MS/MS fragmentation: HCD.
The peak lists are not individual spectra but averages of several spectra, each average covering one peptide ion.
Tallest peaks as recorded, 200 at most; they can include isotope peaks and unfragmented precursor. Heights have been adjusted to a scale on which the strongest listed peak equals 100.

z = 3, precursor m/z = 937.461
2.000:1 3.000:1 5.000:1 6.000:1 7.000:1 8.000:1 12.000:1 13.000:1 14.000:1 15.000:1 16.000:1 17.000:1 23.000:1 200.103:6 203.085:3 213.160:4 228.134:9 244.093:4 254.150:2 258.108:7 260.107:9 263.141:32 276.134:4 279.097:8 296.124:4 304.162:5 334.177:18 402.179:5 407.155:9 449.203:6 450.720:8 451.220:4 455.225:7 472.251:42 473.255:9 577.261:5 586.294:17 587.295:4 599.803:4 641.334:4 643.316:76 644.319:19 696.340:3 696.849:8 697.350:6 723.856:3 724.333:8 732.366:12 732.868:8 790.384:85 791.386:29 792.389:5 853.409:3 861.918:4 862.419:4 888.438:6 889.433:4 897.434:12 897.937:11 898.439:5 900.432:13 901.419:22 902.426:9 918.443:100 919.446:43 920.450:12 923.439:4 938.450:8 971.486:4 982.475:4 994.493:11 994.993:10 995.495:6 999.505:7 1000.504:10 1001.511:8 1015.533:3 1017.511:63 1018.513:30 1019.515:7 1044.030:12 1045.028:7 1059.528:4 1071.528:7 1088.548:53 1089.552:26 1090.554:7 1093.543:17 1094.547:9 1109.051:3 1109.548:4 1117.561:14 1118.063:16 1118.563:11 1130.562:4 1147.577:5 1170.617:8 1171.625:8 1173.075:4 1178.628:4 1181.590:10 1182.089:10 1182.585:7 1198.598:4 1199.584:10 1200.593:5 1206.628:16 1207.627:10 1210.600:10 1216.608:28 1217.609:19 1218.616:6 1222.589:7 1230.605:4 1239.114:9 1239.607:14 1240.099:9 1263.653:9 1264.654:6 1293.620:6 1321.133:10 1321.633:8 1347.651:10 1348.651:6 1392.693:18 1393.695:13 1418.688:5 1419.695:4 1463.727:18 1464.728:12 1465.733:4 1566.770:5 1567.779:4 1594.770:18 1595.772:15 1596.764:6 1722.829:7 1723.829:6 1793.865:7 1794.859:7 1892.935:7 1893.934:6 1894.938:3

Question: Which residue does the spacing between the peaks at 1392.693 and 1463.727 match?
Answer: Spacing 71.034 -> alanine (A), residue mass 71.037.

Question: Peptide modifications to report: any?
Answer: The answer is no.

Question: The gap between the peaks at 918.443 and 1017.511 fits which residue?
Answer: Observed 99.068, residue mass 99.068, matched to valine (V).

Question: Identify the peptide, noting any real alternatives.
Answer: GIYDQFVNRLGEAMQAVQFGNPAER [very strong]

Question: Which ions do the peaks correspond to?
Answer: y2 = 304.16, y4 = 472.25, y5 = 586.29, y6 = 643.32, y7 = 790.38, y8 = 918.44, y9 = 1017.51, y10 = 1088.55, y11 = 1216.61, y12 = 1347.65, y13 = 1418.69, y18++ = 994.49, y19++ = 1044.03, y20++ = 1117.56, y21++ = 1181.59, y22++ = 1239.11, b3 = 334.18, b4 = 449.20, b5 = 577.26, b6 = 724.33, b9 = 1093.54, b10 = 1206.63, b11 = 1263.65, b12 = 1392.69, b12++ = 696.85, b13 = 1463.73, b13++ = 732.37, b14 = 1594.77, b15 = 1722.83, b15++ = 861.92, b16 = 1793.87, b16++ = 897.43, b17 = 1892.94, y4-NH3 = 455.23, y8-H2O = 900.43, y8-NH3 = 901.42, y8-H2O++ = 450.72, y9-H2O = 999.51, y10-NH3 = 1071.53, y11-H2O = 1198.60, y11-NH3 = 1199.58, y11-H2O++ = 599.80, y20-NH3++ = 1109.05, y21-NH3++ = 1173.08, b13-NH3++ = 723.86, b15-NH3++ = 853.41, b16-H2O++ = 888.44, a6 = 696.34, a10 = 1178.63, a14 = 1566.77, internal QA = 200.10, internal AM = 203.09, internal VQ = 228.13, internal DQ = 244.09, internal GEA = 258.11, internal MQ = 260.11, internal QF = 276.13, internal YD = 279.10, internal AMQA = 402.18, internal YDQ = 407.16, y8-H2O++ 13C = 451.22, y4 13C = 473.26, y5 13C = 587.30, y6 13C = 644.32, b12++ 13C = 697.35, b13++ 13C = 732.87, y7 13C = 791.39, y7 13C2 = 792.39, b15++ 13C = 862.42, b16++ 13C = 897.94, b16++ 13C2 = 898.44, y8-NH3 13C = 902.43, y8 13C = 919.45, y8 13C2 = 920.45, y18++ 13C = 994.99, y18++ 13C2 = 995.50, y9 13C = 1018.51, y9 13C2 = 1019.52, y10 13C = 1089.55, y10 13C2 = 1090.55, b9 13C = 1094.55, y20-NH3++ 13C = 1109.55, y20++ 13C = 1118.06, y20++ 13C2 = 1118.56, y21++ 13C = 1182.09, y21++ 13C2 = 1182.59, y11-NH3 13C = 1200.59, b10 13C = 1207.63, y11 13C = 1217.61, y11 13C2 = 1218.62, y22++ 13C = 1239.61, y22++ 13C2 = 1240.10, b11 13C = 1264.65, y12 13C = 1348.65, b12 13C = 1393.70, y13 13C = 1419.70, b13 13C = 1464.73, b13 13C2 = 1465.73, a14 13C = 1567.78, b14 13C = 1595.77, b14 13C2 = 1596.76, b15 13C = 1723.83, b16 13C = 1794.86, b17 13C = 1893.93, b17 13C2 = 1894.94

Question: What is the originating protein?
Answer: Lactaldehyde dehydrogenase (aldA, P25553), residues 296 to 320.